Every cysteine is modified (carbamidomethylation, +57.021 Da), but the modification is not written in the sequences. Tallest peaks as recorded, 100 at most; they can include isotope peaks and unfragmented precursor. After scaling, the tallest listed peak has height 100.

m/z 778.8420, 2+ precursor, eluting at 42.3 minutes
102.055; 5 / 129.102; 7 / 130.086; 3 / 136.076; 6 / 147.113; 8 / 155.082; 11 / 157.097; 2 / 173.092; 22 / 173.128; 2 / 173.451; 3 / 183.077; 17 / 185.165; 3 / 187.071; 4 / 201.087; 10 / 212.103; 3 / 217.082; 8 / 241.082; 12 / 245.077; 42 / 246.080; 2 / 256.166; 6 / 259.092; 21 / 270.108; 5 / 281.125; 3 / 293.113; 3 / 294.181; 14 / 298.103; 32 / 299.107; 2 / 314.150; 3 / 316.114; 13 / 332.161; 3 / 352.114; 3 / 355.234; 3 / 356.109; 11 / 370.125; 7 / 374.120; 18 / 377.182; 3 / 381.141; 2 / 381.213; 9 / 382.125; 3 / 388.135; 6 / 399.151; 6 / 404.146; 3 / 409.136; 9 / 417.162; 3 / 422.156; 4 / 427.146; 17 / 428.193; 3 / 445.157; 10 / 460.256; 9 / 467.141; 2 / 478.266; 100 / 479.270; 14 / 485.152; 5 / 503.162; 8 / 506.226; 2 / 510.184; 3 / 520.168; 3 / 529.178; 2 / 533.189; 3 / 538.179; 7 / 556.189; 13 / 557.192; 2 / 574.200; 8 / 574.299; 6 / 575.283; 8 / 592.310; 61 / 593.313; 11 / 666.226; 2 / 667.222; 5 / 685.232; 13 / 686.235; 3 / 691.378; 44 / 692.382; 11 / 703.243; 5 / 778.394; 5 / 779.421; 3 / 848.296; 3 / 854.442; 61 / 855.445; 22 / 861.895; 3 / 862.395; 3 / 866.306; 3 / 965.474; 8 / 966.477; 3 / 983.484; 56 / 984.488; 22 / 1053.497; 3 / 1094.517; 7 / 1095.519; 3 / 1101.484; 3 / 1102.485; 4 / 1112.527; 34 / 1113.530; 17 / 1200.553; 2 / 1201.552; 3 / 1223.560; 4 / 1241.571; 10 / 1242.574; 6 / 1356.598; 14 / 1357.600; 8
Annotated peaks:
  147.11 y1
  294.18 y2
  381.21 y3
  478.27 y4
  592.31 y5
  691.38 y6
  854.44 y7
  983.48 y8
  1112.53 y9
  1241.57 y10
  1356.60 y11
  201.09 b2
  316.11 b3
  445.16 b4
  574.20 b5
  703.24 b6
  866.31 b7
  129.10 y1-H2O
  130.09 y1-NH3
  460.26 y4-H2O
  574.30 y5-H2O
  575.28 y5-NH3
  965.47 y8-H2O
  1094.52 y9-H2O
  1223.56 y10-H2O
  183.08 b2-H2O
  298.10 b3-H2O
  427.15 b4-H2O
  556.19 b5-H2O
  685.23 b6-H2O
  848.30 b7-H2O
  102.06 a1
  173.09 a2
  417.16 a4
  187.07 int. AD
  212.10 int. NP
  217.08 int. DE-CO
  241.08 int. EE-H2O
  245.08 int. DE
  259.09 int. EE
  293.11 int. EY
  314.15 int. PSF-H2O
  332.16 int. PSF
  356.11 int. DEE-H2O
  370.13 int. EEE-H2O
  374.12 int. DEE
  377.18 int. YVN
  388.14 int. EEE
  404.15 int. EEY-H2O
  422.16 int. EEY
  503.16 int. DEEE
  506.23 int. EYVN
  136.08 Y immonium
  246.08 int. DE M+1
  299.11 b3-H2O M+1
  479.27 y4 M+1
  557.19 b5-H2O M+1
  593.31 y5 M+1
  686.24 b6-H2O M+1
  692.38 y6 M+1
  855.45 y7 M+1
  966.48 y8-H2O M+1
  984.49 y8 M+1
  1095.52 y9-H2O M+1
  1113.53 y9 M+1
  1242.57 y10 M+1
  1357.60 y11 M+1
Interpretation: EADEEEYVNPSFK, probability 0.99
Modifications: none | Mass error: +1.0 ppm | Explained intensity: 88% | Bonds covered: 11 of 12 | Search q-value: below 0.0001 | Source protein: ATPase AAA-type core domain-containing protein (SMUL_0965, A0AA86AMC2) | Species: Sulfurospirillum multivorans | Observed mass: 1555.669 Da | Residues whose order the peaks leave open: E1-A2

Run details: Organisms in this study: Sulfurospirillum multivorans and Sulfurospirillum cavolei NBRC 109482. Sample details: material: cells; extract: crude extract, short SDS gel cleanup. The peptides come from proteins digested with trypsin. Spectra were acquired by HCD fragmentation; the instrument was Orbitrap Fusion.